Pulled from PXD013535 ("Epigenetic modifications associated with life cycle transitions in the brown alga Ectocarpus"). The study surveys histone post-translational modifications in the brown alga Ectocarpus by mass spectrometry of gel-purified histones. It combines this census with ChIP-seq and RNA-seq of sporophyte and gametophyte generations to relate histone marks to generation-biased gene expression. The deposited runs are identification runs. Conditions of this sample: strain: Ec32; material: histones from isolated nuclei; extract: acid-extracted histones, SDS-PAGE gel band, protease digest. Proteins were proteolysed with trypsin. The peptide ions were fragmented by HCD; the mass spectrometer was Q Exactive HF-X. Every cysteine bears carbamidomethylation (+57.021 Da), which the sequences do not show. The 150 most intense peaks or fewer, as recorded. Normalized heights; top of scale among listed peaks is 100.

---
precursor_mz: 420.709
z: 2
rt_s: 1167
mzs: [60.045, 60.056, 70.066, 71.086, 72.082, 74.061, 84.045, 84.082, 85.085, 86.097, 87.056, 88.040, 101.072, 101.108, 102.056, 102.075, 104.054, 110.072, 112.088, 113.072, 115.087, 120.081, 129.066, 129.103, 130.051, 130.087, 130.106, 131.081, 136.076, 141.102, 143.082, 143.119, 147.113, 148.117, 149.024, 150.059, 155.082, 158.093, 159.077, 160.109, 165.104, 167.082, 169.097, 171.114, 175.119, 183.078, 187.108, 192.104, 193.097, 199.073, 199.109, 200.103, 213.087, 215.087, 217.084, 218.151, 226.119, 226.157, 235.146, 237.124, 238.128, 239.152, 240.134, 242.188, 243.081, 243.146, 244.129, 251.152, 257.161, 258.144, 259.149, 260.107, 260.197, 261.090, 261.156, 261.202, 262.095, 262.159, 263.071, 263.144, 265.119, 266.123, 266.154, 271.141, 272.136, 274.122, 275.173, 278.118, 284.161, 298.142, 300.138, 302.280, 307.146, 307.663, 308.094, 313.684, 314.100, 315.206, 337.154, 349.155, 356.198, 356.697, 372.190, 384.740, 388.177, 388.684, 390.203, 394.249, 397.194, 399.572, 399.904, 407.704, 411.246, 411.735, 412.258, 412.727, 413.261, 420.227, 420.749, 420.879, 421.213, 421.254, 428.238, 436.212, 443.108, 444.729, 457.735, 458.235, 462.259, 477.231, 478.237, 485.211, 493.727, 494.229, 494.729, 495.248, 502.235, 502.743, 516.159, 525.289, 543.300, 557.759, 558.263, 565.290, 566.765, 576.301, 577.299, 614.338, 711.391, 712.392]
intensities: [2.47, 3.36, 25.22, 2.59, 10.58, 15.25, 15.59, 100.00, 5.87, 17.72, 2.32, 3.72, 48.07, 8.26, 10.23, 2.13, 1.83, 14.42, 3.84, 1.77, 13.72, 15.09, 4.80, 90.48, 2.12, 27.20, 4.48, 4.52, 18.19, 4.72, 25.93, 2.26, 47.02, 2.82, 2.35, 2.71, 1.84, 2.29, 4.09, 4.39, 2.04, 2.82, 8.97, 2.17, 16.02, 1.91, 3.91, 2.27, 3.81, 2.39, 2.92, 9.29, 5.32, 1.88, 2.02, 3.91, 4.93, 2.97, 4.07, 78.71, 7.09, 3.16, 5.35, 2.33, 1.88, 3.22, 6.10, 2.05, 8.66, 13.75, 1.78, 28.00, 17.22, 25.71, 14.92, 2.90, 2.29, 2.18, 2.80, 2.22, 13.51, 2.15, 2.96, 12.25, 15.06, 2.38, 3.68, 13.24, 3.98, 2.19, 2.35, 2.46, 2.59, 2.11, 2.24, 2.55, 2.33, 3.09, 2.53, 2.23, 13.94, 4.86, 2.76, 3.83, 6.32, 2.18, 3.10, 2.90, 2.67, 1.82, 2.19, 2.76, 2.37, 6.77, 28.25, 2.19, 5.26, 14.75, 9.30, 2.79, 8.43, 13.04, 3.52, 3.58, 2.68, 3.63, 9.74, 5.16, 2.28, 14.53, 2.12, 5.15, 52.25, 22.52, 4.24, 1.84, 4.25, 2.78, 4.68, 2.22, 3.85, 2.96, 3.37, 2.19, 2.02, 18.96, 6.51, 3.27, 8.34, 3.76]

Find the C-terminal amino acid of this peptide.
Lysine, i.e. K.

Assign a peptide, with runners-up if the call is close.
TYVSENK
Reliability: very strong
Other possibilities: n/a

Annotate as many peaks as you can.
mz,ion
60.045,immonium S
72.082,immonium V
74.061,a1
84.045,immonium E-18
84.082,immonium K-17
85.085,immonium K-17+i
87.056,immonium N
101.108,immonium K
102.056,immonium E
129.103,y1-18
130.087,y1-17
130.106,y1-18+i
136.076,immonium Y
147.113,y1
148.117,y1+i
237.124,a2
238.128,a2+i
243.146,y2-18
244.129,y2-17
261.156,y2
262.159,y2+i
265.119,b2
266.123,b2+i
372.190,y3-18
390.203,y3
477.231,y4
478.237,y4+i
576.301,y5
577.299,y5+i
Further peaks fit a co-eluting peptide: KPAMPPAK (2+, m/z 420.24): y2 218.151, b2 226.157, y3 315.206, y4 412.258, b5 525.289, y5 543.300, y6 614.338, y7 711.391